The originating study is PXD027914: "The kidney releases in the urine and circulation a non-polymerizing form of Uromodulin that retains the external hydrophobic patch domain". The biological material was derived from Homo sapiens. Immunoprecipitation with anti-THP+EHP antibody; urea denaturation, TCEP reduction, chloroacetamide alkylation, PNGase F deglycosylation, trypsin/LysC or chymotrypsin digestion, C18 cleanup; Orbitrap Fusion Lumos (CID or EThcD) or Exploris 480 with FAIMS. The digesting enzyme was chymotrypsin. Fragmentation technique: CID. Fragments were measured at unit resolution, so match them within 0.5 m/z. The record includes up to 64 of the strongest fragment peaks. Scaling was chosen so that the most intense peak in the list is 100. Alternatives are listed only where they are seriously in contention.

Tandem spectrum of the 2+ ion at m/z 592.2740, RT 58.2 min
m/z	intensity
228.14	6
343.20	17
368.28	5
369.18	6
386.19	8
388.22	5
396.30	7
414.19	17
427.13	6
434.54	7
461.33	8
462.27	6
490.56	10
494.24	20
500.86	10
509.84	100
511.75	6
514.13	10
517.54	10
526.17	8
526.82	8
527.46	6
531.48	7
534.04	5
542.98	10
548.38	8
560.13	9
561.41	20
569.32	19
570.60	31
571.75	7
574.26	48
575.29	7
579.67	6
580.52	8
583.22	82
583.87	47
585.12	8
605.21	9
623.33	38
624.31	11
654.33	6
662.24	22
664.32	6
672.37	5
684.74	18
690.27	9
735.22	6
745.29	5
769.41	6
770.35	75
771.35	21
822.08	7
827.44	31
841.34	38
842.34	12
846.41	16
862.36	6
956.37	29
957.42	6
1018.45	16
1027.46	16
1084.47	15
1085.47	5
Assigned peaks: 228.14 b3; 343.20 b4; 396.30 b5-18; 414.19 b5; 494.24 y4; 509.84 b10^2; 514.13 y9^2; 542.98 y10^2; 561.41 b6; 583.22 precursor-18^2; 605.21 y5-18; 623.33 y5; 624.31 y5 13C; 672.37 b7-18; 690.27 b7; 770.35 y6; 771.35 y6 13C; 841.34 y7; 842.34 y7 13C; 846.41 b8; 956.37 y8; 957.42 y8 13C; 1018.45 b10; 1027.46 y9; 1084.47 y10; 1085.47 y10 13C
Candidate sequences:
- VGADAFERGDF (firm, 99%)
Modifications: none
Formula: C52H74N14O18
Error: +2.4 ppm
Share of listed intensity explained: 58%
Cleavages seen: 9 of 10
Taxon: Homo sapiens
Measured neutral mass: 1182.533 Da
Termini: one end was not made by the enzyme
Stretches of unproven order: G9-D10